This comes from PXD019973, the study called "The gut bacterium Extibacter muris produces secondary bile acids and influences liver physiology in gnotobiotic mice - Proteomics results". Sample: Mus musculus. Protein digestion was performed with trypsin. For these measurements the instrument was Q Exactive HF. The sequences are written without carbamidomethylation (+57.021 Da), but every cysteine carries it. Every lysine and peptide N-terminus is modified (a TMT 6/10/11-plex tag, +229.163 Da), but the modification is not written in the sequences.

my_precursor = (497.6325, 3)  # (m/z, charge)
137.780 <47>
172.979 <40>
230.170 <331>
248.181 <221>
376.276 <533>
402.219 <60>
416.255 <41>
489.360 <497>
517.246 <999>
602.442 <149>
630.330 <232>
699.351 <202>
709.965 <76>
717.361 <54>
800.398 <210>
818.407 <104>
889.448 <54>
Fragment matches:
mz,ion
517.246,b3
376.276,y1
489.360,y2
230.170,cleaved tag
630.330,b4
800.398,b6-H2O
699.351,b5-H2O
602.442,y3
818.407,b6
402.219,b2
717.361,b5
889.448,b7
Candidate sequences:
- GDDLSTAILK (prob. 0.99)
PTMs: only the fixed ones
Theoretical neutral mass: 1489.8758 Da
Bonds covered: 8 of 9
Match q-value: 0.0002
Protein match: Transitional endoplasmic reticulum ATPase (Vcp, Q01853)
Protein's organism: Mus musculus
Precursor neutral mass: 1489.876 Da